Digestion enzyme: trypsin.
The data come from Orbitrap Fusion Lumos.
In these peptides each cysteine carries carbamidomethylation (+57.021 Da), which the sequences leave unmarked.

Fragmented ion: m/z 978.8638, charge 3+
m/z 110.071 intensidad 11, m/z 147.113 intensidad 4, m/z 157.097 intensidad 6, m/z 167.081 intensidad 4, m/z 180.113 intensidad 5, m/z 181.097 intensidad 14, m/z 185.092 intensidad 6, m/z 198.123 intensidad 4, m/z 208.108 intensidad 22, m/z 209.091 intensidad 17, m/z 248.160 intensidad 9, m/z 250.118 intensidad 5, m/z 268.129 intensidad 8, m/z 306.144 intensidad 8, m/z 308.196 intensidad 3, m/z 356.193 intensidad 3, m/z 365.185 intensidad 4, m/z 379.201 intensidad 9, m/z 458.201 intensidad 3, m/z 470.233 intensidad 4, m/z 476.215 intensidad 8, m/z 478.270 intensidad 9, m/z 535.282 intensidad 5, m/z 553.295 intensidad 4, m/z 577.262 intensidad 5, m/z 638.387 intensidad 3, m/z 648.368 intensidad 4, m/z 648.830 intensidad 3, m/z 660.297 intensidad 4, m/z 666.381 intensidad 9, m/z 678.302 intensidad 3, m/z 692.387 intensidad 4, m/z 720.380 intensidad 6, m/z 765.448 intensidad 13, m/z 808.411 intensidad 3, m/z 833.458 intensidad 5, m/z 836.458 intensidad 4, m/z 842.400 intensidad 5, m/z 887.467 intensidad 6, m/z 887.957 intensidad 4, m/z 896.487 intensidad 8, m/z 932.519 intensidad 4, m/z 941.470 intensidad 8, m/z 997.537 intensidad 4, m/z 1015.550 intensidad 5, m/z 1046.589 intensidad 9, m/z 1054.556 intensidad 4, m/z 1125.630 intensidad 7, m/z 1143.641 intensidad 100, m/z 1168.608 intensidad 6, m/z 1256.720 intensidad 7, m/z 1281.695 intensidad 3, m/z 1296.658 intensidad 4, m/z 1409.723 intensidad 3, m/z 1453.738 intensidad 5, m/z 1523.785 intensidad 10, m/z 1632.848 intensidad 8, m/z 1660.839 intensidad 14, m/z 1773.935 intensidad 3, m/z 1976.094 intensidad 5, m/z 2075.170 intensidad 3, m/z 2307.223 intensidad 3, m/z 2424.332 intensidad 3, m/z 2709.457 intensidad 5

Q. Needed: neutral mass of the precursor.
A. Result 2933.570 Da; calc: (m/z − 1.00728) × 3.

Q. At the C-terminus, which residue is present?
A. The residue is lysine (K).

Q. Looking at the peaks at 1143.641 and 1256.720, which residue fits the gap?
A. The gap comes to 113.079. The residue that fits is leucine or isoleucine (L/I), residue mass 113.084.

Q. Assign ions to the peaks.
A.
imm(H)	110.071
y1	147.113
int. PS-CO	157.097
int. PS-H2O	167.081
y3-H2O 2+	181.097
int. PS	185.092
a2	198.123
b2-H2O	208.108
b2-NH3	209.091
y2	248.160
b3-NH3	306.144
int. LPP	308.196
int. LNQ	356.193
y3	379.201
int. NQIN	470.233
y4	478.270
int. PPLGST	553.295
y8	836.458
b8-H2O	842.400
b16-H2O 2+	887.467
b16-NH3 2+	887.957
y9-NH3	932.519
b9-H2O	941.470
y10	1046.589
b10-H2O	1054.556
y11-H2O	1125.630
y11	1143.641
b11-H2O	1168.608
y12	1256.720
b12-H2O	1296.658
b13-H2O	1409.723
b14-H2O	1523.785
b15-H2O	1660.839
b16-H2O	1773.935
y18	1976.094
y19	2075.170
y22	2424.332
y25	2709.457

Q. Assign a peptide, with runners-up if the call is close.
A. QPPSTTTFVLNQINHLPPLGSTIVMTK
Estimated probability: 99%

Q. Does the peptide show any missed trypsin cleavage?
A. Missed cleavages: none.